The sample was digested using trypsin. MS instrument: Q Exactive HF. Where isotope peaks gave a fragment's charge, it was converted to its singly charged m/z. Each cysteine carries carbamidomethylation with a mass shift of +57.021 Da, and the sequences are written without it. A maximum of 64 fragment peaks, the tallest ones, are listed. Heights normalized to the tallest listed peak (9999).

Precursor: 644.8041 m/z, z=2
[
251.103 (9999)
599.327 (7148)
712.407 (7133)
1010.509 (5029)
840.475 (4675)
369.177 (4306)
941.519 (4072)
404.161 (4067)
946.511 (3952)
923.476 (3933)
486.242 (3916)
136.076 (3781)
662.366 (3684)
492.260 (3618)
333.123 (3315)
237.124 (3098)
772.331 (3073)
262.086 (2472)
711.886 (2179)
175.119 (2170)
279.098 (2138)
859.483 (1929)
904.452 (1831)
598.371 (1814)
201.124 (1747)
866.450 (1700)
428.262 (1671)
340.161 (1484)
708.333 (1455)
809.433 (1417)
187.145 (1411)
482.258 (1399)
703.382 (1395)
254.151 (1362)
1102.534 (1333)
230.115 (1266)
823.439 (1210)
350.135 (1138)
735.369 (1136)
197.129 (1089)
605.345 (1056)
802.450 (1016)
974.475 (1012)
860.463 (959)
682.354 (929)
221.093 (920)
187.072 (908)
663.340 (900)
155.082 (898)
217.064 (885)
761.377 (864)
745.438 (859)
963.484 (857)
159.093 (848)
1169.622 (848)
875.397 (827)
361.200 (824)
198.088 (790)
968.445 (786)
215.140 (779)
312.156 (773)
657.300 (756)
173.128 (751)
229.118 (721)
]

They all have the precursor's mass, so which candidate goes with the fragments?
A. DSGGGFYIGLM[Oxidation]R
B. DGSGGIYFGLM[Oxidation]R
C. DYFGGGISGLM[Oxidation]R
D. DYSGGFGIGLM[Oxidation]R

D
Series b and y, matched ions: 3 for A, 2 for B, 4 for C and 9 for D.

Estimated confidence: 0.99
Fragment annotation: 136.076 (immonium Y); 175.119 (y1); 251.103 (a2); 279.098 (b2); 428.262 (y4-CH4SO); 492.260 (y4); 598.371 (y6-CH4SO); 605.345 (y5); 662.366 (y6); 745.438 (y7-CH4SO); 809.433 (y7); 859.483 (y9-CH4SO); 866.450 (y8); 923.476 (y9); 946.511 (y10-CH4SO); 1010.509 (y10)